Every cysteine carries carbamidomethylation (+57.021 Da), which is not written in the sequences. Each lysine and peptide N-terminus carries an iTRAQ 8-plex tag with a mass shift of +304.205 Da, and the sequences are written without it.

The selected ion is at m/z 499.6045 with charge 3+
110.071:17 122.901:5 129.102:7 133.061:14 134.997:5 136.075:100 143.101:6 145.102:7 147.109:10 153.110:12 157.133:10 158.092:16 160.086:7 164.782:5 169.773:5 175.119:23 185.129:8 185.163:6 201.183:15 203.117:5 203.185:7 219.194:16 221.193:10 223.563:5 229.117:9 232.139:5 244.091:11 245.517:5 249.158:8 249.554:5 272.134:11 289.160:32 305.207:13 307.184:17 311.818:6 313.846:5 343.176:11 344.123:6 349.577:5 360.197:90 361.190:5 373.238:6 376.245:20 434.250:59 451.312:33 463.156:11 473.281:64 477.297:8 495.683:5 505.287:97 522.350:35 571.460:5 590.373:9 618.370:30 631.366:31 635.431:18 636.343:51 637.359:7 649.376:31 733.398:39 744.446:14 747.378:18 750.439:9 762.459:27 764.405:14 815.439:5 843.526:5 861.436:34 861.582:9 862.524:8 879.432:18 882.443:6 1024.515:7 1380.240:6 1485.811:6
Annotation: {"175.119": "y1 +R", "232.139": "y2 +G", "289.160": "y3 +G", "360.197": "y4 +A", "473.281": "y5 +L", "636.343": "y6 +Y", "764.405": "y7 +Q", "879.432": "y8 +D", "434.250": "b1 +E", "505.287": "b2 +A", "618.370": "b3 +L", "733.398": "b4 +D", "1024.515": "b6 +QY", "158.092": "y1-NH3", "272.134": "y3-NH3", "343.176": "y4-NH3", "747.378": "y7-NH3", "477.297": "a2", "590.373": "a3", "157.133": "AL-CO internal", "185.129": "AL internal", "229.117": "LD internal", "244.091": "DQ internal", "136.075": "imm(Y)", "305.207": "tag ion"}
Best hit: EALDQYLAGGR [0.99]
Bonds covered: 10 of 10; Residues the ladder does not order: none

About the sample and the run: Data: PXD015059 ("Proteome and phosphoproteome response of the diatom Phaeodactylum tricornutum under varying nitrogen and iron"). The sample material stems from Phaeodactylum tricornutum. Sample details: material: cells; fraction: fraction 2. Tandem mass spectra were obtained on LTQ Orbitrap Velos.